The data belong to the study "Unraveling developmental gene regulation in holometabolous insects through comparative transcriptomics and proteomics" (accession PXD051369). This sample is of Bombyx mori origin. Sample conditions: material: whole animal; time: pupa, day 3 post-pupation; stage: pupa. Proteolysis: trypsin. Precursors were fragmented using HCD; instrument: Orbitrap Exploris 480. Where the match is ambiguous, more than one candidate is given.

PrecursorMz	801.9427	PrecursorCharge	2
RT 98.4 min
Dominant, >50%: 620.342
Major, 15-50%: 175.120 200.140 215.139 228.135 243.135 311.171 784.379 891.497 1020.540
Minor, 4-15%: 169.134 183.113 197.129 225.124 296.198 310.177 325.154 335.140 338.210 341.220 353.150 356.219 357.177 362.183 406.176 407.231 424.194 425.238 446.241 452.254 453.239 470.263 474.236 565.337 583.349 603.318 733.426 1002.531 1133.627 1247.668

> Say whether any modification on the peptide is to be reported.
No.

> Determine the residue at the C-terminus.
It is lysine (K).

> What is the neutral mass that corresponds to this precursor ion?
The calculation (m/z − 1.00728) × 2 returns 1601.871 Da.

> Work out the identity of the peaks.
169.134: internal PV-CO | 197.129: internal PV | 200.140: internal LN-CO | 215.139: a2 | 225.124: b2-H2O | 228.135: internal LN | 243.135: b2 | 310.177: y2 | 311.171: internal PVN | 338.210: b3-H2O | 341.220: internal LLN | 356.219: b3 | 357.177: internal NIE | 452.254: b4-H2O | 453.239: b4-NH3 | 470.263: b4 | 474.236: internal PVNY | 565.337: b5-H2O | 583.349: b5 | 603.318: y5-NH3 | 620.342: y5 | 733.426: y6 | 891.497: y8 | 1002.531: y9-H2O | 1020.540: y9 | 1133.627: y10 | 1247.668: y11

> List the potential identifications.
1) ELLNIEGTIPVNYK [99%]

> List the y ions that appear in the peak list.
y2, y5, y6, y8, y9, y10 and y11.

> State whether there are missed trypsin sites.
Missed sites: 0.

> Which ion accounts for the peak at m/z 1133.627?
What appears at m/z 1133.627 is y10, namely the last 10 residues (IEGTIPVNYK), charge 1+.

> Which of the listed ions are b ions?
b2, b3, b4 and b5.